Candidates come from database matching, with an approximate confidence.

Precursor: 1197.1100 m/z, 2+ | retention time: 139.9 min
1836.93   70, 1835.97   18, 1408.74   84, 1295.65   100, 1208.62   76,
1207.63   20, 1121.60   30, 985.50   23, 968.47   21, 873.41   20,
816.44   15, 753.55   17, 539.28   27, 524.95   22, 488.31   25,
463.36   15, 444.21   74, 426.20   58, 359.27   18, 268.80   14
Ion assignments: y3 = 359.27, y4 = 488.31, y7 = 816.44, y10 = 1121.60, y11 = 1208.62, y12 = 1295.65, y13 = 1408.74, y17 = 1836.93, b4 = 444.21, b9 = 985.50, b4-H2O = 426.20, b5-H2O = 539.28, b9-NH3 = 968.47
Proposed peptide: DLNTLAEDLLSSGTFNVDQ(deam)IVK
Assignment confidence: probable, 85%
Runners-up: none in contention
Precursor error: +1.9 ppm | Intensity explained: 83% | Species: Homo sapiens | Observed mass: 2392.205 Da | Order not fixed by the main ion series: D1-T4, A6-L9, G13-F15, N16-D18, I20-K22

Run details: The material is from Homo sapiens. Sample details: material: cord blood-derived erythroid cells; fraction: SCX fraction 3; method: Q Exactive, label-free. Protein digestion was performed with trypsin. The fragmentation method was HCD.